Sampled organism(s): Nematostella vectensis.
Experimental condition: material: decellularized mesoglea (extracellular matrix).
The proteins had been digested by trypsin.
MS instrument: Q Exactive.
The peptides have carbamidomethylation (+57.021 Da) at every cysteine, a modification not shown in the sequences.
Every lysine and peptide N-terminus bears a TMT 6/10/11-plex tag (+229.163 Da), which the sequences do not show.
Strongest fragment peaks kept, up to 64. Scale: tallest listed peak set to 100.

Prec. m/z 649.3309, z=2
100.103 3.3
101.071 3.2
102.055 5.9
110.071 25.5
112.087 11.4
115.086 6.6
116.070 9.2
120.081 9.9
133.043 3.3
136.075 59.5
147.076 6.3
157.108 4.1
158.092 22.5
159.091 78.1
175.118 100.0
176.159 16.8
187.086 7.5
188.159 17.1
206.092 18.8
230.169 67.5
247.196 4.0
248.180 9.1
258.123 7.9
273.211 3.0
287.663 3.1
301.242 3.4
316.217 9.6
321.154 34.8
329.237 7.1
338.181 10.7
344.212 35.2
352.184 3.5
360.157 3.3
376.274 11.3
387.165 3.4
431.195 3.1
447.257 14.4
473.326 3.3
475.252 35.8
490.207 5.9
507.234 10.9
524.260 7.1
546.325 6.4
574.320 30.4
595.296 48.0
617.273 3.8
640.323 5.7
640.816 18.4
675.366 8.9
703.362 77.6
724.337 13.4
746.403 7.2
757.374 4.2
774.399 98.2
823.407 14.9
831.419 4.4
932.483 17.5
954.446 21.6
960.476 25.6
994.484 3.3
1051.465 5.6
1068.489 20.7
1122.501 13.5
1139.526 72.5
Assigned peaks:
  102.055 E immonium
  112.087 R-NH3 immonium
  136.075 Y immonium
  157.108 y1-H2O+
  158.092 y1-NH3+
  159.091 W immonium
  175.118 y1+
  230.169 whole tag
  258.123 internal AW
  316.217 a1+
  321.154 y2-NH3+
  338.181 y2+
  344.212 b1+
  360.157 internal MVE
  387.165 internal EAW
  431.195 internal MVEA
  447.257 a2+
  475.252 b2+
  507.234 y3-NH3+
  524.260 y3+
  546.325 a3+
  574.320 b3+
  595.296 y4+
  640.323 p-H2O++
  640.816 p-NH3++
  675.366 a4+
  703.362 b4+
  724.337 y5+
  746.403 a5+
  757.374 b5-NH3+
  774.399 b5+
  823.407 y6+
  932.483 a6+
  954.446 y7+
  960.476 b6+
Candidate sequences:
- NMVEAWYR	0.99
Modified residues: only the fixed ones; Chemical formula: C56[13C]4H89N14[15N]O15S; Monoisotopic mass: 1296.6488 Da; Explained intensity: 75%; Backbone bonds with an ion: 7 of 7; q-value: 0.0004; Protein match: WSC domain-containing protein (NEMVEDRAFT_v1g241615, A7RYS0); Organism: Nematostella vectensis